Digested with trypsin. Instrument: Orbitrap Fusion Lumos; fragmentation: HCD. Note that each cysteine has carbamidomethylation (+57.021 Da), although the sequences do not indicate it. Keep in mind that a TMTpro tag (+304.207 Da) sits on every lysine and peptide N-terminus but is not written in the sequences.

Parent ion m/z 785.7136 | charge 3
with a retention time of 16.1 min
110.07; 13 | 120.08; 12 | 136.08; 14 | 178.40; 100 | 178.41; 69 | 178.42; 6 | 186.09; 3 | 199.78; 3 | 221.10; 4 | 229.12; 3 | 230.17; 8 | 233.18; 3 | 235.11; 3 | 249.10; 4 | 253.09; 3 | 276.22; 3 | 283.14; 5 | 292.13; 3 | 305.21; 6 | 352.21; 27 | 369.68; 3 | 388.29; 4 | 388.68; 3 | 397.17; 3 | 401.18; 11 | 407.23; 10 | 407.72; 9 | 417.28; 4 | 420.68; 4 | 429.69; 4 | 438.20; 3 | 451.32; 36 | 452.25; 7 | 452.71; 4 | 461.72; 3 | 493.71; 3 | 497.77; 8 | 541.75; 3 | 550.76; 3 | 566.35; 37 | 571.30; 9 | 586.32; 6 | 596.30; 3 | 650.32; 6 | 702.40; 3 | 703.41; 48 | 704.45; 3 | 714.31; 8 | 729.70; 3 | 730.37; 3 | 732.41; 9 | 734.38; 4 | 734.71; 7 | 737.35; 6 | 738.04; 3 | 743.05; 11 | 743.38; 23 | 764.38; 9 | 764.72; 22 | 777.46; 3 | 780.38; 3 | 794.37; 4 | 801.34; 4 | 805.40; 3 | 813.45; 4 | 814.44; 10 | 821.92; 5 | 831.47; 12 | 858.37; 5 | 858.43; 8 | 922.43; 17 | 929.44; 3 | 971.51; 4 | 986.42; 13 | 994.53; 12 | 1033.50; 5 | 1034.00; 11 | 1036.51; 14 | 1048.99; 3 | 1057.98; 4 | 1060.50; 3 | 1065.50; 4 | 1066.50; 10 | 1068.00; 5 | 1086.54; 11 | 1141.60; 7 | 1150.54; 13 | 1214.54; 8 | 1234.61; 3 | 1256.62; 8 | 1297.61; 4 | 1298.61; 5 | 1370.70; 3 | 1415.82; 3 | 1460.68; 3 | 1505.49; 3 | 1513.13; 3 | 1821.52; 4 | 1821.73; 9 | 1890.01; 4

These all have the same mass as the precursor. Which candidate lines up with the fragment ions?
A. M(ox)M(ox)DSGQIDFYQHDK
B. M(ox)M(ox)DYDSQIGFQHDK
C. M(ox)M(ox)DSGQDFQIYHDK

A = M(ox)M(ox)DSGQIDFYQHDK. Match counts for b and y ions: 16 for A, 7 for B and 9 for C.

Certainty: almost certain, 99%
Fragment assignments:
m/z 451.32: y1
m/z 566.35: y2
m/z 703.41: y3
m/z 352.21: y3²⁺
m/z 831.47: y4
m/z 994.53: y5
m/z 497.77: y5²⁺
m/z 1141.60: y6
m/z 571.30: y6²⁺
m/z 1256.62: y7
m/z 452.25: b1
m/z 714.31: b3
m/z 801.34: b4
m/z 858.37: b5
m/z 986.42: b6
m/z 1214.54: b8
m/z 813.45: y4-H2O
m/z 814.44: y4-NH3
m/z 407.23: y4-H2O²⁺
m/z 407.72: y4-NH3²⁺
m/z 650.32: b3-CH4SO
m/z 737.35: b4-CH4SO
m/z 794.37: b5-CH4SO
m/z 922.43: b6-CH4SO
m/z 1150.54: b8-CH4SO
m/z 1297.61: b9-CH4SO
m/z 1460.68: b10-CH4SO
m/z 764.38: p-CH4SO³⁺
m/z 110.07: immonium H
m/z 120.08: immonium F
m/z 136.08: immonium Y
m/z 305.21: whole tag
m/z 764.72: p-CH4SO³⁺ isotope
m/z 1298.61: b9-CH4SO isotope